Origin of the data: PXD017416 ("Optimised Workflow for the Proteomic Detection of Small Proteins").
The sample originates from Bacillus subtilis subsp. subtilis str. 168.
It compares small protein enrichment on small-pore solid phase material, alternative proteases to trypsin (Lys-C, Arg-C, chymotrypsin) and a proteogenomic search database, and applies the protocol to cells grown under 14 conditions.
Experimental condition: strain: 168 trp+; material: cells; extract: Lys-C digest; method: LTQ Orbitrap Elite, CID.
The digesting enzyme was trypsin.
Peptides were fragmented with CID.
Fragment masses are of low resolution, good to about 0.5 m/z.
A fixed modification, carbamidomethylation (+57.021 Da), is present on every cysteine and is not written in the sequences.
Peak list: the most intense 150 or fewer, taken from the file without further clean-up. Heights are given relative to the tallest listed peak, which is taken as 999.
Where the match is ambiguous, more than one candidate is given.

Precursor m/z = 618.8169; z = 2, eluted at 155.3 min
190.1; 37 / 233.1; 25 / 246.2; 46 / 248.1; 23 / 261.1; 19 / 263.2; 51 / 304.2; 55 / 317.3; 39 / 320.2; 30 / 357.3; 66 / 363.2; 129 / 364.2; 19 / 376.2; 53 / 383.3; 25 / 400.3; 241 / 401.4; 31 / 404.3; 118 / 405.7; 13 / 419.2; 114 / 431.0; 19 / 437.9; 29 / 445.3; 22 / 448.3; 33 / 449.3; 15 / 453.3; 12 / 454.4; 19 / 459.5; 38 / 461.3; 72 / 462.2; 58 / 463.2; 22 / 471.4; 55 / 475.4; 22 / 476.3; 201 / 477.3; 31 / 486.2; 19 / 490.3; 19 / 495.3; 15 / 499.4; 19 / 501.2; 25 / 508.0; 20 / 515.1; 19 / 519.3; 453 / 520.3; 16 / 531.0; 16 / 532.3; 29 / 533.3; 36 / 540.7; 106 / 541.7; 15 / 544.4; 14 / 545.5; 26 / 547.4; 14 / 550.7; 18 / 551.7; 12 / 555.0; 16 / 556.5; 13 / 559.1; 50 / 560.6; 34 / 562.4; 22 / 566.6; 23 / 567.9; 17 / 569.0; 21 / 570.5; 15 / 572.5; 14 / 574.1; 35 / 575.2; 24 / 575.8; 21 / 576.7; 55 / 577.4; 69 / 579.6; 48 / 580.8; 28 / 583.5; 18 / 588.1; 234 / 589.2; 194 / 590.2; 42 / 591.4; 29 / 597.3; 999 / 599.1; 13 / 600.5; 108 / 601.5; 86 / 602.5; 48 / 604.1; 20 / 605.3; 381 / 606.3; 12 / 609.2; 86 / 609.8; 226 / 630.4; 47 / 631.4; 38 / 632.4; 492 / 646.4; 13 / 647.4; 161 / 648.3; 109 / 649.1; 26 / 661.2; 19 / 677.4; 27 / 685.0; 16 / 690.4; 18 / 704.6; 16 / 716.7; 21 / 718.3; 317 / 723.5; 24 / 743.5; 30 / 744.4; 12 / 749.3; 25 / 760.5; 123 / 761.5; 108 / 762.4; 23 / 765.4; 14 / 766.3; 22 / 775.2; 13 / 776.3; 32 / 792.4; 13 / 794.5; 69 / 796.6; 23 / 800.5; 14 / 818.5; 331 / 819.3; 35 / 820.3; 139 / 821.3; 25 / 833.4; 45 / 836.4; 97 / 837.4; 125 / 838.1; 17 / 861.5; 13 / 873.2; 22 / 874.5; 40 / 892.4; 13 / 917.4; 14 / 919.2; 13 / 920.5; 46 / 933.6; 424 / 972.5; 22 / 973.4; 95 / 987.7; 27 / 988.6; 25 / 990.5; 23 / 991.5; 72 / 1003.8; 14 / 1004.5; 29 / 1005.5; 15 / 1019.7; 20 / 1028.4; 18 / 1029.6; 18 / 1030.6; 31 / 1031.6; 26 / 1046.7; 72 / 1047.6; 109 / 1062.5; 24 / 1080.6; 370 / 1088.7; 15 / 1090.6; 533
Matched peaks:
246.2 y2 +VK
317.3 y3 +A
404.3 y4 +S
519.3 y5 +D
632.4 y6 +I
818.5 y7 +W
933.6 y8 +D
1080.6 y9 +F
540.7 y9²⁺
304.2 b2 +(carb)-LF
419.2 b3 +D
605.3 b4 +W
718.3 b5 +I
833.4 b6 +D
920.5 b7 +S
991.5 b8 +A
1090.6 b9 +V
973.4 b8-H2O
577.4 a4
609.8 parent-H2O²⁺
520.3 y5+i
606.3 b4+i
819.3 y7+i
Likeliest peptide: (carb)-LFDWIDSAVK, 0.90
Mods: carbamylation on the N-terminus
Chemical formula: C58H85N13O17
Calculated monoisotopic mass: 1235.6186 Da
Intensity explained: 42%
Backbone bonds with an ion: 9 of 9
Species: Bacillus subtilis
Measured neutral mass: 1235.619 Da
Residues whose order the peaks leave open: none